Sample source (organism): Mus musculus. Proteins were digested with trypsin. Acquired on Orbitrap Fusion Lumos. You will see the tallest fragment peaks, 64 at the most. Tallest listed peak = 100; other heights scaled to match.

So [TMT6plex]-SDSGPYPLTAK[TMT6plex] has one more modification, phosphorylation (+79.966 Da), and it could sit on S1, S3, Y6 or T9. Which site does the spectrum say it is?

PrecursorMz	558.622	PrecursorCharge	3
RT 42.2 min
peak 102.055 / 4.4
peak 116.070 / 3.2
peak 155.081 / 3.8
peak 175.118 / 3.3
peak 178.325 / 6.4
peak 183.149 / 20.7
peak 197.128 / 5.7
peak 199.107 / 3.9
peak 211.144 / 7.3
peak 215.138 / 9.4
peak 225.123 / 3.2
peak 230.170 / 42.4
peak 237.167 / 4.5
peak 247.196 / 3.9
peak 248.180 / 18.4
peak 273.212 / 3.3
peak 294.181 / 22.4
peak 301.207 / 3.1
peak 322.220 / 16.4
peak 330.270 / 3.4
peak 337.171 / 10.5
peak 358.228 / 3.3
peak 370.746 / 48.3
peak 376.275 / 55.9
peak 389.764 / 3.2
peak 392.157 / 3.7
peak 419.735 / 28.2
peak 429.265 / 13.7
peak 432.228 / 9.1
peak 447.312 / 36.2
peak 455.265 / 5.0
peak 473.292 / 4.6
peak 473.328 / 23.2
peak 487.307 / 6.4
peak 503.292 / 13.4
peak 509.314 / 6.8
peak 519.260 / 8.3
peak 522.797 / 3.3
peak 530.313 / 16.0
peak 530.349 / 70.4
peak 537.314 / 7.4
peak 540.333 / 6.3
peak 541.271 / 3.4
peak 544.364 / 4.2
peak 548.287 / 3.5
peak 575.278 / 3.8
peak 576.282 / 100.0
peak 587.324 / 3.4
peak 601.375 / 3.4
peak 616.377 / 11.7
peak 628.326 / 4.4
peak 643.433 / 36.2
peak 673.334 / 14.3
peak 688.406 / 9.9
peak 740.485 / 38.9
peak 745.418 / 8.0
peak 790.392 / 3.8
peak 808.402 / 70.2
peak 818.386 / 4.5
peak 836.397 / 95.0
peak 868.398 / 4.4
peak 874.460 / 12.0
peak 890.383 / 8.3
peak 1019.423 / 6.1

It is on T9, making the peptide [TMT6plex]-SDSGPYPLT[Phospho]AK[TMT6plex]. Modification at T9 explains y5²⁺ at 419.735, y3 at 628.326 and b6 at 836.397; modification at Y6 does not. The observation of y5²⁺ at 419.735, b4 at 576.282 and b6 at 836.397 is consistent with T9 and inconsistent with S3. Agreement with y5²⁺ at 419.735, b4 at 576.282 and b6 at 836.397 is found for T9 but not for S1.

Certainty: secure
Peak identities: internal-GP 155.081, internal-PL-CO 183.149, internal-PL 211.144, tag ion 230.170, y4-H3PO4²⁺ 322.220, y5-H3PO4²⁺ 370.746, y1 376.275, internal-PLT[Phospho] 392.157, y5²⁺ 419.735, b2 432.228, y2 447.312, b3 519.260, y3-H3PO4 530.349, a4 548.287, b4 576.282, y3 628.326, y4-H3PO4 643.433, b5 673.334, y5-H3PO4 740.485, a6 808.402, b6-H2O 818.386, b6 836.397